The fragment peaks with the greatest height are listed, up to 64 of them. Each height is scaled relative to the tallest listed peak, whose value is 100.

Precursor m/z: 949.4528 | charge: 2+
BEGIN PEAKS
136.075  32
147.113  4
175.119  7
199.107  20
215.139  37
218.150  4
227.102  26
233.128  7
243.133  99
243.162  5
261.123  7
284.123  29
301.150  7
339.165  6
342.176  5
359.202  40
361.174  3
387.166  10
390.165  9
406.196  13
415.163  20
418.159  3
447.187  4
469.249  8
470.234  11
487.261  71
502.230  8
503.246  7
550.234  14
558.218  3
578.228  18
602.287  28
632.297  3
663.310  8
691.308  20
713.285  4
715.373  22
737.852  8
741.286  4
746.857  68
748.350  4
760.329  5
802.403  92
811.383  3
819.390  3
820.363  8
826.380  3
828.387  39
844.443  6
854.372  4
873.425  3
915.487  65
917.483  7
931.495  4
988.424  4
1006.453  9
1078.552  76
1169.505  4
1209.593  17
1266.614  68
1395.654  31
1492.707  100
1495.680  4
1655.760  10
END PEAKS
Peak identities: 175.119 -> y1 +R, 359.202 -> y3 +PS, 487.261 -> y4 +Q, 602.287 -> y5 +D, 715.373 -> y6 +I, 802.403 -> y7 +S, 915.487 -> y8 +L, 1078.552 -> y9 +Y, 1209.593 -> y10 +M, 1266.614 -> y11 +G, 1395.654 -> y12 +E, 1492.707 -> y13 +P, 746.857 -> y13 2+, 1655.760 -> y14 +Y, 828.387 -> y14 2+, 243.133 -> b2 +IE, 406.196 -> b3 +Y, 503.246 -> b4 +P, 632.297 -> b5 +E, 342.176 -> y3-NH3, 469.249 -> y4-H2O, 470.234 -> y4-NH3, 737.852 -> y13-H2O 2+, 819.390 -> y14-H2O 2+, 215.139 -> a2, 199.107 -> internal-PE-CO, 227.102 -> internal-PE, 233.128 -> internal-YP-CO, 261.123 -> internal-YP, 284.123 -> internal-PEG, 390.165 -> internal-EYP, 415.163 -> internal-PEGM, 447.187 -> internal-YPEG, 578.228 -> internal-PEGMY, 691.308 -> internal-PEGMYL, 136.075 -> immonium Y
Best candidate: IEYPEGMYLSIDQPSR, probability 99%
Modified residues: none
Molecular formula: C84H128N20O28S
Calculated monoisotopic mass: 1896.8928 Da
Bond coverage: 13 of 15
Protein's organism: Bacillus atrophaeus
Observed mass: 1896.891 Da
Order not shown by the fragments: I1-E2, P14-S15

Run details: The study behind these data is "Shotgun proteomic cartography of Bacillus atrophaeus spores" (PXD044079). The material is from Bacillus atrophaeus ATCC 9372. Conditions of this sample: strain: ATCC 9372; material: spores; extract: SDS-PAGE single band, trypsin digest. Digestion protease: trypsin. Spectrometer: Q Exactive HF.